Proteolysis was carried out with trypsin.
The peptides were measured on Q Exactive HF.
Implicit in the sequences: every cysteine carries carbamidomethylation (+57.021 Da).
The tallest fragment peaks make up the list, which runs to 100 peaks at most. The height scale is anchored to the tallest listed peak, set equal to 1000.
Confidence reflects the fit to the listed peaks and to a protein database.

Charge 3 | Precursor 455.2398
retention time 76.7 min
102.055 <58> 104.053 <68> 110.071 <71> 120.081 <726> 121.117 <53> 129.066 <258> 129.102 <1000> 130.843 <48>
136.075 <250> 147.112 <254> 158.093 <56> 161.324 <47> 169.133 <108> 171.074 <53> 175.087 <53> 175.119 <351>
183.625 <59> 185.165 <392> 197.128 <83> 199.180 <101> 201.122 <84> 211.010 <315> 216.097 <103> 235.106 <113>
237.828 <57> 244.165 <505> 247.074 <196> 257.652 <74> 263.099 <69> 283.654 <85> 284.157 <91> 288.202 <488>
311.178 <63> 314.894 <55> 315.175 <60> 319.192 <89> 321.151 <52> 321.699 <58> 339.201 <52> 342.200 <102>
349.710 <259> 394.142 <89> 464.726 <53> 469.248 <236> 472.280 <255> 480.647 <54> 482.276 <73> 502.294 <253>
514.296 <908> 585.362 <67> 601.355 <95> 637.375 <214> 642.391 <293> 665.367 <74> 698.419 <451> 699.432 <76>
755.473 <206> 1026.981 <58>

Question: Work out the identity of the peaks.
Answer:
| m/z | ion |
|---|---|
| 175.119 | y1+ |
| 288.202 | y2+ |
| 514.296 | y4+ |
| 257.652 | y4++ |
| 642.391 | y5+ |
| 321.699 | y5++ |
| 755.473 | y6+ |
| 216.097 | b2+ |
| 158.093 | y1-NH3+ |
| 394.142 | MDF internal |
| 102.055 | Imm-E |
| 104.053 | Imm-M |
| 120.081 | Imm-F |

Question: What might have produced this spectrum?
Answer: TNMDFLKPEIR
Probability correct: 0.99
Not ruled out: n/a